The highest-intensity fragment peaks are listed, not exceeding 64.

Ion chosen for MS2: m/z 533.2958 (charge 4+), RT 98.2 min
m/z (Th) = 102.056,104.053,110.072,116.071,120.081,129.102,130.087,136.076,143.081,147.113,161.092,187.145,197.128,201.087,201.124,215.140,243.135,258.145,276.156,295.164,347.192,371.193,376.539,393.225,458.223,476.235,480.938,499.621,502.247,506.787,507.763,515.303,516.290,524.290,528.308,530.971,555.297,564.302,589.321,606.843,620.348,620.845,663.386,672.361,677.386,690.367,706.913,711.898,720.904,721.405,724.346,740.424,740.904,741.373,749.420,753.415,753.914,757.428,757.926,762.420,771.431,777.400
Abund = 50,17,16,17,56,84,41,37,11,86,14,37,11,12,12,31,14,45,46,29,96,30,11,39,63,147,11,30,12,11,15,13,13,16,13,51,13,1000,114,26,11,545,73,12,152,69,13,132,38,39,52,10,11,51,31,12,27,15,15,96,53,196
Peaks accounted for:
147.113,y1 +K
276.156,y2 +E
347.192,y3 +A
476.235,y4 +E
589.321,y5 +L
295.164,y5(2+)
690.367,y6 +T
777.400,y7 +S
506.787,b8(2+)
564.302,b9(2+) +D
376.539,b9(3+)
620.845,b10(2+) +L
677.386,b11(2+) +L
720.904,b12(2+) +S
480.938,b12(3+)
771.431,b13(2+) +T
129.102,y1-H2O
130.087,y1-NH3
258.145,y2-H2O
458.223,y4-H2O
672.361,y6-H2O
555.297,b9-H2O(2+)
711.898,b12-H2O(2+)
762.420,b13-H2O(2+)
187.145,TL-CO internal
197.128,TL-H2O internal
201.087,EA internal
201.124,LS internal
215.140,TL internal
243.135,LE internal
102.056,immonium E
120.081,immonium F
721.405,b12(2+) isotope
Top candidate: INDRRIPFDLLSTLEAEK
P(correct): 99%
Precursor mass error: +2.8 ppm
Matched intensity: 83%
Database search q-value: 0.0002

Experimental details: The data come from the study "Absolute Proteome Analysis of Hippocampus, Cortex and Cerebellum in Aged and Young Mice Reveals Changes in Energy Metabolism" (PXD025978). The biological material was derived from Mus musculus. Sample conditions: strain: C57BL/10J; extract: SDS lysate, MED FASP LysC and trypsin digest. Proteins were cut into peptides with trypsin. MS instrument: Q Exactive HF | fragmentation: HCD.